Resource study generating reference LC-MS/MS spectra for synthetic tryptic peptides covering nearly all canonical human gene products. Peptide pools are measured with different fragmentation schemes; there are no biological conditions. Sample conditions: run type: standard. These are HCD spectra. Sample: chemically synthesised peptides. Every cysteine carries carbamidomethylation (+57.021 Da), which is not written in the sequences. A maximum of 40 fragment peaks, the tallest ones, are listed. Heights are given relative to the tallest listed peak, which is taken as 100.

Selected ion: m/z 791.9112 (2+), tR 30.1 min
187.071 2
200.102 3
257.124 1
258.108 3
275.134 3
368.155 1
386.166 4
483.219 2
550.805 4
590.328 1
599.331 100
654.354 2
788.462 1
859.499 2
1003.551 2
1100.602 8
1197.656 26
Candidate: ADAQPPGSASTNVVLR
Estimated probability: 0.90
Formula: C66H111N21O24
Theoretical neutral mass: 1581.8111 Da
Precursor error: -2.0 ppm
Order taken from the database: A1-D2, G7-S8, S10-R16
Peak labels: y7 (788.462); y8 (859.499); y10 (1003.551); y11 (1100.602); y11(2+) (550.805); y12 (1197.656); y12(2+) (599.331); b2 (187.071); b3 (258.108); b4 (386.166); b5 (483.219); y12-H2O(2+) (590.328); y13-H2O(2+) (654.354); b4-H2O (368.155); internal AQ (200.102)